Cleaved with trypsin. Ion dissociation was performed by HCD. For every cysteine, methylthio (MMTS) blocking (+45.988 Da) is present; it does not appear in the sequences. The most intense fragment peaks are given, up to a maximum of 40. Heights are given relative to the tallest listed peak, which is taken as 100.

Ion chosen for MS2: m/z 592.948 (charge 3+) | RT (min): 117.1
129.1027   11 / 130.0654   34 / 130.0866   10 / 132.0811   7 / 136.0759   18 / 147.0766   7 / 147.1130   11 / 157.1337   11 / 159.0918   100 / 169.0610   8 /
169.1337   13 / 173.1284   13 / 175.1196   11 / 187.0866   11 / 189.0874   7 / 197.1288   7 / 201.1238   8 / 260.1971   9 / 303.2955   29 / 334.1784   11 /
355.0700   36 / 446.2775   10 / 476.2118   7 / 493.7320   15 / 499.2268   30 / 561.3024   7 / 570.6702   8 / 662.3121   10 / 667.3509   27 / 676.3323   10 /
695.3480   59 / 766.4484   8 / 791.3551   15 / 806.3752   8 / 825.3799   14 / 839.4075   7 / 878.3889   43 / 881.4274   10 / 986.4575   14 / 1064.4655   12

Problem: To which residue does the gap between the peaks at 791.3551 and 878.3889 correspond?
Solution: The two peaks differ by 87.0338; this matches serine (S), residue mass 87.0320.

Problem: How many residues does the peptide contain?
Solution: Peptide length = 15 residues.

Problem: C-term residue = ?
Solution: K, that is, lysine.

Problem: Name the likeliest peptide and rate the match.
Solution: EGSSRPVWSDDDWLK (90%)

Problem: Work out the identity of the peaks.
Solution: y1 (147.1130); y2 (260.1971); y3 (446.2775); y4 (561.3024); y5 (676.3323); y6 (791.3551); y7 (878.3889); y8 (1064.4655); b9 (986.4575); b9^2 (493.7320); y1-H2O (129.1027); y1-NH3 (130.0866); b2-H2O (169.0610); b5-H2O (499.2268); b7-H2O (695.3480); b8-H2O (881.4274); internal PV-CO (169.1337); internal PV (197.1288); immonium W (159.0918)

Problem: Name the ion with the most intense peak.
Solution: Ion immonium W is the peak at m/z 159.0918: the immonium ion of tryptophan.

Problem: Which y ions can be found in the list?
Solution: y1, y2, y3, y4, y5, y6, y7 and y8.